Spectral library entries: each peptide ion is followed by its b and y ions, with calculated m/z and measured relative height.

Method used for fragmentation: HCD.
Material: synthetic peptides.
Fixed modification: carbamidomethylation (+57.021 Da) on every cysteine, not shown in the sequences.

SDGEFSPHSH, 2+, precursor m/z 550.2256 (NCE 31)
156.077 (100) = y1
203.066 (480) = b2
243.109 (230) = y2
260.088 (410) = b3
380.168 (320) = y3
389.130 (210) = b4
449.196 (190) = y8(2+)
477.220 (790) = y4
564.253 (530) = y5
711.321 (1000) = y6
840.363 (90) = y7
897.385 (610) = y8

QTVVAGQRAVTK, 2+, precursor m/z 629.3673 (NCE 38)
147.113 (140) = y1
230.114 (250) = b2
248.160 (150) = y2
329.182 (120) = b3
415.746 (40) = y8(2+)
418.266 (60) = y4
465.280 (40) = y9(2+)
556.309 (40) = b6
574.367 (50) = y5
684.367 (40) = b7
759.447 (500) = y7
830.484 (1000) = y8
840.469 (50) = b8
929.553 (810) = y9
1010.574 (50) = b10
1028.621 (510) = y10
1129.669 (130) = y11

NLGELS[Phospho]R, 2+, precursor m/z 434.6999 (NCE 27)
175.119 (150) = y1
228.134 (610) = b2
285.156 (50) = b3
342.117 (80) = y2
414.198 (10) = b4
455.201 (40) = y3
584.244 (30) = y4
641.265 (1000) = y5
754.349 (60) = y6

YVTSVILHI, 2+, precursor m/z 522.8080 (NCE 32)
132.102 (140) = y1
263.139 (350) = b2
269.161 (1000) = y2
364.187 (40) = b3
382.245 (210) = y3
495.329 (140) = y4
594.397 (90) = y5
681.429 (110) = y6
782.477 (670) = y7
881.545 (80) = y8

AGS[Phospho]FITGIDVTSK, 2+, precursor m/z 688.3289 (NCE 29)
129.066 (20) = b2
147.113 (70) = y1
234.145 (60) = y2
296.064 (50) = b3
335.193 (120) = y3
434.261 (70) = y4
467.266 (20) = y9(2+)
549.288 (140) = y5
662.372 (70) = y6
719.393 (400) = y7
820.441 (1000) = y8
933.525 (290) = y9
1080.594 (50) = y10

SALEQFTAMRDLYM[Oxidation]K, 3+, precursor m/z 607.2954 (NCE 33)
147.113 (510) = y1
159.076 (1000) = b2
272.160 (370) = b3
294.148 (450) = y2
401.203 (40) = b4
457.212 (160) = y3
486.736 (40) = y7(2+)
522.254 (120) = y8(2+)
529.262 (40) = b5
570.296 (150) = y4
572.778 (380) = y9(2+)
646.312 (660) = y10(2+)
710.342 (790) = y11(2+)
774.863 (920) = y12(2+)
831.405 (540) = y13(2+)
841.424 (70) = y6
972.464 (130) = y7
1043.501 (220) = y8
1144.549 (340) = y9
1291.617 (170) = y10

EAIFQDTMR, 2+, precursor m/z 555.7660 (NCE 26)
175.119 (60) = y1
201.087 (350) = b2
306.159 (30) = y2
314.171 (190) = b3
325.650 (30) = y5(2+)
399.184 (340) = y6(2+)
407.207 (100) = y3
455.726 (220) = y7(2+)
461.239 (10) = b4
491.245 (30) = y8(2+)
522.234 (460) = y4
650.293 (640) = y5
797.361 (1000) = y6
910.445 (220) = y7
981.482 (20) = y8

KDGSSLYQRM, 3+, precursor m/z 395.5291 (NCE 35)
150.058 (60) = y1
244.129 (140) = b2
299.144 (80) = y4(2+)
301.151 (40) = b3
306.159 (180) = y2
388.183 (60) = b4
434.218 (920) = y3
475.215 (330) = b5
588.299 (170) = b6
597.281 (1000) = y4
710.365 (30) = y5